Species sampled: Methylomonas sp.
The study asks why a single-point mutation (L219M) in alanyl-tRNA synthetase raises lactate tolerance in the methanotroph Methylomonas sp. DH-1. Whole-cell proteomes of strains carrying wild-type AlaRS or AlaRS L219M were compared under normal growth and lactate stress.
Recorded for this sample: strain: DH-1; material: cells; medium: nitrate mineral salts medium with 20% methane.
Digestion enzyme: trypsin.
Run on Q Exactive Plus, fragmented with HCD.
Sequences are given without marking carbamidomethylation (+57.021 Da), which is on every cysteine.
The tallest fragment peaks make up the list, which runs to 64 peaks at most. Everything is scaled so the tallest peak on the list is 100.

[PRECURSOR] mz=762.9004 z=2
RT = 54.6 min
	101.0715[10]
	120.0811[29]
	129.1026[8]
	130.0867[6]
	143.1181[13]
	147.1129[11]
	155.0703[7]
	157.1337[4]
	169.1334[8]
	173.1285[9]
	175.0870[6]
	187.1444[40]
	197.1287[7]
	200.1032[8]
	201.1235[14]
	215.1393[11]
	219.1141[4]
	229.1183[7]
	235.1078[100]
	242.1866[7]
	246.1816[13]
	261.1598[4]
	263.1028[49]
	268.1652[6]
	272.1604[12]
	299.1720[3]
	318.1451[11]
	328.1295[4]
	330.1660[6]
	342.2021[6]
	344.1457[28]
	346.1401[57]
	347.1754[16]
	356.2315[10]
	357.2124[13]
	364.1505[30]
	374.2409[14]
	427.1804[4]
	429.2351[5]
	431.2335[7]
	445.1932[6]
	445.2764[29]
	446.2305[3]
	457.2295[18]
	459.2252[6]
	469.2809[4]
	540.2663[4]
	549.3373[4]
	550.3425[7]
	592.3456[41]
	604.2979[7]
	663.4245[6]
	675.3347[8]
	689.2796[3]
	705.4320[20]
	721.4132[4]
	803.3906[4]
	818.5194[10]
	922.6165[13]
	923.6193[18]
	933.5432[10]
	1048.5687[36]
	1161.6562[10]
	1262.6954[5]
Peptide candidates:
  DFTIDDLIFAQVK (confidence 99%)
Modifications: none
Molecular formula: C71H109N15O22
Monoisotopic mass: 1523.7872 Da
Error: -0.6 ppm
Precursor neutral mass: 1523.786 Da
Annotated peaks: 235.1078 a_2, 346.1401 b_3-H2O, 263.1028 b_2, 592.3456 y_5, 187.1444 int(TI-CO), 1048.5687 y_9, 364.1505 b_3, 120.0811 Imm-F, 445.2764 y_4, 344.1457 int(IDD), 705.4320 y_6, 457.2295 int(IDDL), 201.1235 int(ID-CO), 374.2409 y_3, 357.2124 y_3-NH3, 246.1816 y_2, 215.1393 int(TI), 147.1129 y_1, 933.5432 y_8, 1161.6562 y_10, 101.0715 Imm-Q, 356.2315 y_3-H2O, 818.5194 y_7, 200.1032 int(AQ), 129.1026 y_1-H2O, 229.1183 int(ID), 197.1287 int(TI-H2O), 459.2252 b_4-H2O, 130.0867 y_1-NH3, 330.1660 int(TID), 342.2021 int(DLI), 445.1932 int(TIDD), 1262.6954 y_11, 261.1598 int(IF), 219.1141 int(FA), 689.2796 b_6-H2O, 299.1720 int(AQV)